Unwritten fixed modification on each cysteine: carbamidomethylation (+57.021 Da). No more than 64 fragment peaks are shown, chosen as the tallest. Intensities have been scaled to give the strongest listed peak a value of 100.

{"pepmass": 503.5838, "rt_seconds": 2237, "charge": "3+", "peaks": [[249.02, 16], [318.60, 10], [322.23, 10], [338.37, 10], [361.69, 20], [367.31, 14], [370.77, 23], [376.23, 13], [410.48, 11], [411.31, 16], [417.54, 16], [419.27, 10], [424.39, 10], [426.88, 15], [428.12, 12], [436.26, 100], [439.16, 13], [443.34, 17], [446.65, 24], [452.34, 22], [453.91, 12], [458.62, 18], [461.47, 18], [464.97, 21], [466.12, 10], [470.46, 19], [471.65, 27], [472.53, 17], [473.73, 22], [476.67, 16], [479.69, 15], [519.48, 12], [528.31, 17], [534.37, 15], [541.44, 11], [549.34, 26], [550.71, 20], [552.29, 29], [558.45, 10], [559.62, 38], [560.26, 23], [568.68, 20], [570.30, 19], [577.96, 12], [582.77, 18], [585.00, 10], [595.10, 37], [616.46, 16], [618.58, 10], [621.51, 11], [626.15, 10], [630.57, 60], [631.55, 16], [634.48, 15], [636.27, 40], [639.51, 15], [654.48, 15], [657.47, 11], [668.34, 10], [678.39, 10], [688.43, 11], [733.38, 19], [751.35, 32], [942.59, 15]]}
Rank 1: QILSQSTDSLNM(ox)R
ID confidence: confident
Runners-up: n/a
Mods: oxidation on M12
Mass error: -0.3 ppm
Explained intensity: 29%
Backbone bonds with an ion: 10 of 12
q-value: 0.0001
Order taken from the database: Q1-I2, M12-R13
Explained peaks: 436.26 = y3+ | 636.27 = y5+ | 751.35 = y6+ | 552.29 = b5-H2O+ | 549.34 = y4+ | 570.30 = b5+ | 470.46 = y8++ | 426.88 = y7++ | 634.48 = y11++ | 534.37 = y9++ | 376.23 = y6++ | 577.96 = y10++ | 657.47 = b6+ | 322.23 = y2+

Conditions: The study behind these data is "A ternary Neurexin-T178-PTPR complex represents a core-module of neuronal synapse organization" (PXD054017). Species in the dataset: Mus musculus and Rattus norvegicus. Recorded for this sample: material: brain membrane fraction; genotype: NRX3 knockout; treatment: affinity purification with anti-NRX3; method: Orbitrap Elite, CID top10. Peptides were generated by digestion with trypsin. The experiment used CID for fragmentation. Fragment tolerance: 0.5 m/z.